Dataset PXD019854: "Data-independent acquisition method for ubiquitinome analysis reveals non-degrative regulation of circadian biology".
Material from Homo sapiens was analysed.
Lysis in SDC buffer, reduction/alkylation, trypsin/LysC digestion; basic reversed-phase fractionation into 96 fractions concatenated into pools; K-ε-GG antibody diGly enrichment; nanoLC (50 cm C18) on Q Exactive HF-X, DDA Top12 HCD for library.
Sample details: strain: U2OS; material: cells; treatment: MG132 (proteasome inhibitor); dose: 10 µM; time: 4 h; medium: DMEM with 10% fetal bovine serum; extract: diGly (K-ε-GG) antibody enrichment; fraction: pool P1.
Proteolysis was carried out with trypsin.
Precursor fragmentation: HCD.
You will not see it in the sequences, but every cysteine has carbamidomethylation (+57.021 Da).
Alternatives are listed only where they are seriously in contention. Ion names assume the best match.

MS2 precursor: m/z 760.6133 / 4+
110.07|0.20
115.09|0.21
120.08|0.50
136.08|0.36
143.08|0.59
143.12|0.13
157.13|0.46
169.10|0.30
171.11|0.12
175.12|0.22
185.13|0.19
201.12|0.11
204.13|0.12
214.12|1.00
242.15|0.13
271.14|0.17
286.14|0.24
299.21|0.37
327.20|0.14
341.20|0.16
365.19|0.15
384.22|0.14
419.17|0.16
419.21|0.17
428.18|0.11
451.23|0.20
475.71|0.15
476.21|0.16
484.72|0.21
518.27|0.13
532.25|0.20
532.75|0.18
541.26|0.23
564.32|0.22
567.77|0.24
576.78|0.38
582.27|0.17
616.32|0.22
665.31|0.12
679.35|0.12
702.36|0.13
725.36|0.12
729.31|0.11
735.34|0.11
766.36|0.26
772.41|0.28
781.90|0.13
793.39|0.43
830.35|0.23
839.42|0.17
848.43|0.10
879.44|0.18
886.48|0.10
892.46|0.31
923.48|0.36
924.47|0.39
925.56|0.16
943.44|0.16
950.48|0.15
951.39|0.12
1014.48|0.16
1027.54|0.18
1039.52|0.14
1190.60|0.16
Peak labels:
ion	m/z
imm(H)	110.07
imm(F)	120.08
y1	175.12
b3	365.19
y3	451.23
y4	564.32
y5	679.35
b7	735.34
y6	793.39
b8	848.43
y7	892.46
y8	1039.52
Assignment: QVHPDTGISSK[GG]AM[Oxidation]GIM[Oxidation]NSFVNDIFER [fairly confident, 90%]
Mods: a diglycine remnant of ubiquitin on K11, oxidation on M13 and oxidation on M16 | Molecular formula: C129H203N37O44S2 | Monoisotopic mass: 3038.4226 Da | Error: +0.5 ppm | Matched intensity: 19% | Neutral mass: 3038.424 Da | Order taken from the database: Q1-H3, P4-G7, S9-S18, F24-E25